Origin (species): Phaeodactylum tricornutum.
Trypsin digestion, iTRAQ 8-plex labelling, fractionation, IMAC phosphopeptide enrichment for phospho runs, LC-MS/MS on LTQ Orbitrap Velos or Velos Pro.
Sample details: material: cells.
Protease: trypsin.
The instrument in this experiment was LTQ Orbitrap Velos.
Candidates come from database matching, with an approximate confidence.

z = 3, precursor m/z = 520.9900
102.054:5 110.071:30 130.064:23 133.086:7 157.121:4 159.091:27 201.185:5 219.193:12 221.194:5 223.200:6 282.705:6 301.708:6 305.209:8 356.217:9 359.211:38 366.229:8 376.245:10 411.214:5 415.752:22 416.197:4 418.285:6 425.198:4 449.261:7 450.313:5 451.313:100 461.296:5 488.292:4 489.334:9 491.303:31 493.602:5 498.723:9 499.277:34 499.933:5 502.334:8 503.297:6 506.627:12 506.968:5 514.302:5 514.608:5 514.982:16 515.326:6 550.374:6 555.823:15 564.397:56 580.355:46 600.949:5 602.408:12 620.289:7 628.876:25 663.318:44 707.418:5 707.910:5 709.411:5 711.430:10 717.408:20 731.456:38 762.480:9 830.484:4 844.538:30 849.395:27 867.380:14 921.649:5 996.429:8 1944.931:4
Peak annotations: y1 +K(+304.21) at 451.313 | y2 +E at 580.355 | y3 +H at 717.408 | y3^2+ at 359.211 | y4 +L at 830.484 | y4^2+ at 415.752 | b1 +(+304.21)-A at 376.245 | b2 +I at 489.334 | b3 +I at 602.408 | b4 +E at 731.456 | b5 +L at 844.538 | b6^2+ +H at 491.303 | b7^2+ +E at 555.823 | prec-H2O^3+ at 514.982 | internal IIE at 356.217 | immonium E at 102.054 | immonium H at 110.071 | tag ion at 305.209
Top candidate: (+304.21)-AIIELHEK(+304.21)
Reliability: 99%
Modified residues: an iTRAQ 8-plex tag on the N-terminus and an iTRAQ 8-plex tag on K8; Molecular formula: C57[13C]14H121N17[15N]2O19; Calculated mass: 1559.9497 Da; Backbone bonds with an ion: 7 of 7; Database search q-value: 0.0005; Source protein: CULlin protein 1 (CUL1_3, B7G601); Residues: 350-357; Species: Phaeodactylum tricornutum; Order taken from the database: none